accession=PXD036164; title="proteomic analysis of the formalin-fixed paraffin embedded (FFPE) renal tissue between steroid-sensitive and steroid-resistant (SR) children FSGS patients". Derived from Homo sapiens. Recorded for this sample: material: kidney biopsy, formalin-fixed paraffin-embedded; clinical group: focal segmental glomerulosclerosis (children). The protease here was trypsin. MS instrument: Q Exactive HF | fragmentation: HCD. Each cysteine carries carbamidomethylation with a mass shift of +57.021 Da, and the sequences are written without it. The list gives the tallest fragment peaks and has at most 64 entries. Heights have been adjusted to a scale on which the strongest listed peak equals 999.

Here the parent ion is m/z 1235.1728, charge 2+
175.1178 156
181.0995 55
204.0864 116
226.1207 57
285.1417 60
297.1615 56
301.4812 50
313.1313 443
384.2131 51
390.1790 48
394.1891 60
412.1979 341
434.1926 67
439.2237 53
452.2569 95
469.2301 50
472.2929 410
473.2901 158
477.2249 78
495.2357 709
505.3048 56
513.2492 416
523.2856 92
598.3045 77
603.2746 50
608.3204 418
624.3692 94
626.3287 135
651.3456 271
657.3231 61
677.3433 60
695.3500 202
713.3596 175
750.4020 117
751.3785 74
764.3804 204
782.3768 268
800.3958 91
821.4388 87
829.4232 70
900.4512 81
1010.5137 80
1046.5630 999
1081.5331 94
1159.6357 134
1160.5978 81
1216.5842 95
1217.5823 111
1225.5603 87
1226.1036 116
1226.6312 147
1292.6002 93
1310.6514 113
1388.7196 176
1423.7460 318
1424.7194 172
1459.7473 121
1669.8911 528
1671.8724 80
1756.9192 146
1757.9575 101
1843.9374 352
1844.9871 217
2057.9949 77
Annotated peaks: 313.1313 b2, 394.1891 b3-H2O, 412.1979 b3, 452.2569 y4, 495.2357 b4-H2O, 513.2492 b4, 523.2856 y5, 608.3204 b5-H2O, 624.3692 PLATQI internal, 626.3287 b5, 651.3456 y7, 695.3500 b6-H2O, 713.3596 b6, 750.4020 y8, 782.3768 b7-H2O, 800.3958 b7, 821.4388 y9, 1010.5137 b9, 1046.5630 y11, 1159.6357 y12, 1226.6312 p-NH3^2, 1310.6514 b12, 1423.7460 b13
Call: [Formyl]-HFVTISSPLATQIPQAVGAAYAAK
Reliability: highly likely, 90%
Mods: formylation on the N-terminus; Formula: C113H177N29O33; Theoretical neutral mass: 2468.3064 Da; Error: +10.0 ppm; Backbone bonds with an ion: 14 of 23; Source protein: 2-oxoisovalerate dehydrogenase subunit alpha, mitochondrial (BCKDHA, P12694); Organism: Homo sapiens